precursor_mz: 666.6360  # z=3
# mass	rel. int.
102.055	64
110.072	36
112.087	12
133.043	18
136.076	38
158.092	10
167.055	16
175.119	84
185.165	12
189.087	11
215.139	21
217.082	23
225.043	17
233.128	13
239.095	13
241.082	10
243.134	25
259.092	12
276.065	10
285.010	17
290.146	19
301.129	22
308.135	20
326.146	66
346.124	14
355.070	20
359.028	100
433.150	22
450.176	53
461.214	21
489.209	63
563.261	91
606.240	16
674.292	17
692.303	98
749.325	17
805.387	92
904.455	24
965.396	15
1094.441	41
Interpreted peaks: 692.303 y(5), 805.387 y(6), 563.261 y(4), 175.119 y(1), 326.146 b(3), 102.055 immonium E, 489.209 b(4), 450.176 y(3), 1094.441 b(9), 136.076 immonium Y, 110.072 immonium H, 243.134 internal LQ(deam), 904.455 y(7), 217.082 internal SE, 301.129 internal HY, 433.150 y(3)-NH3, 461.214 a(4), 215.139 internal LQ(deam)-CO, 308.135 b(3)-H2O, 290.146 y(2), 133.043 immonium C(cam), 674.292 y(5)-H2O, 749.325 b(6), 606.240 internal PYSEE, 965.396 b(8), 346.124 internal SEE, 112.087 immonium R-NH3, 259.092 internal EE, 189.087 b(2), 241.082 internal EE-H2O, 158.092 y(1)-NH3, 276.065 internal C(cam)D
Putative peptide: TSHYPYSEEVLQ(deam)LC(cam)DR
Probability correct: 99%
Close rivals: nothing close
Chemical formula: C86H128N22O31S; Precursor mass error: +1.3 ppm; Share of listed intensity explained: 84%; Cleavages seen: 12 of 15; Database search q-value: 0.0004; From protein: Beta-glucuronidase (Gusb, P06760); Location: 379-394; Species: Rattus norvegicus; Order not fixed by the main ion series: T1-S2, P5-Y6, S7-E8

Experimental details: The sample comes from Rattus norvegicus. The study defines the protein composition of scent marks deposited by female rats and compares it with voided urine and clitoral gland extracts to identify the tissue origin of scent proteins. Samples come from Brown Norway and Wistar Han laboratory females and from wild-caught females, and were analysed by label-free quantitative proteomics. Sample conditions: method: nanoLC-MS/MS, data-dependent acquisition, label-free. Proteolysis: trypsin.